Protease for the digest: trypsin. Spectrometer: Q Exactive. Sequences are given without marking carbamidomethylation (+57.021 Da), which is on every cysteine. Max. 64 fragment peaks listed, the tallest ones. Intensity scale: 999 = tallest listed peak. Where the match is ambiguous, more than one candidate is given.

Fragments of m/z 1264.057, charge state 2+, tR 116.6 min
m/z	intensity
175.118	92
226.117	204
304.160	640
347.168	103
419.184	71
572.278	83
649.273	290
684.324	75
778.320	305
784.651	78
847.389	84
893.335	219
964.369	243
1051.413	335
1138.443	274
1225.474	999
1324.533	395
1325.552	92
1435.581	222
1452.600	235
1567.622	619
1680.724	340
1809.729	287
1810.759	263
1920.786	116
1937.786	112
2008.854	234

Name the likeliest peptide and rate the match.
GSVQFAQEIDQVSSSADETEDER, probability 99%

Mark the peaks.
y11 = 1225.474 | y2 = 304.160 | y14 = 1567.622 | y12 = 1324.533 | y15 = 1680.724 | y9 = 1051.413 | y6 = 778.320 | y5 = 649.273 | y16 = 1809.729 | y10 = 1138.443 | y8 = 964.369 | y13 = 1452.600 | y18 = 2008.854 | y13-NH3 = 1435.581 | y7 = 893.335 | b3-H2O = 226.117 | y17-NH3 = 1920.786 | y17 = 1937.786 | internal QFA = 347.168 | y1 = 175.118 | b8 = 847.389 | b6-H2O = 572.278 | y3 = 419.184